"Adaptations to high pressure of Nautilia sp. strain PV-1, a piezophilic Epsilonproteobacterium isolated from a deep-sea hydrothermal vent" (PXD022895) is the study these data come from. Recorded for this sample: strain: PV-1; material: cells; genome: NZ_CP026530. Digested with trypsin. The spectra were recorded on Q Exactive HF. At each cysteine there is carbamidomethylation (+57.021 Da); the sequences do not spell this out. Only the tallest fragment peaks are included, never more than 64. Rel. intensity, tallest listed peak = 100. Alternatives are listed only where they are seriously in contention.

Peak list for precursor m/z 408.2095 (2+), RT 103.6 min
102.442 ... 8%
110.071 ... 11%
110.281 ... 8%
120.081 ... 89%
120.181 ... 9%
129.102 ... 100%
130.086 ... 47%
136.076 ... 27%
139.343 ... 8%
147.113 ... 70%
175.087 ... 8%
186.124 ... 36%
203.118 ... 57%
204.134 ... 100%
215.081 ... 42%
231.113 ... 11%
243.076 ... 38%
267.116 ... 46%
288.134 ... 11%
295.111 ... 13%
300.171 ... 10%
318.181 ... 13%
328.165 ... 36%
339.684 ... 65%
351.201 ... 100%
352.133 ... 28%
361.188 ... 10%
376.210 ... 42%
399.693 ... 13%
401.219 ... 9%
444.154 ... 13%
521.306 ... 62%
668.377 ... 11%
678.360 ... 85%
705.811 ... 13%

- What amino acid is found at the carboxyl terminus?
  Lysine, symbol K.

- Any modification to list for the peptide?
  Yes. The peptide carries the following: oxidation on M1.

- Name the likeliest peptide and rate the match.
  M(+15.99)FGLFGK (prob. 99%)

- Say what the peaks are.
  y1 = 147.113; y2 = 204.134; y3 = 351.201; y5 = 521.306; y6 = 668.377; b2 = 295.111; b3 = 352.133; y1-H2O = 129.102; y1-NH3 = 130.086; y2-H2O = 186.124; b2-CH4SO = 231.113; b3-CH4SO = 288.134; b4-CH4SO = 401.219; a2 = 267.116; precursor-CH4SO++ = 376.210; precursor-NH3++ = 399.693; int. FGL = 318.181; imm. F = 120.081

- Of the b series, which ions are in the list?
  b2 and b3.

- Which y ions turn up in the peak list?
  y1, y2, y3, y5 and y6.

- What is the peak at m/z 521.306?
  m/z 521.306 is labelled y5, which refers to the last 5 residues (GLFGK), charge 1+.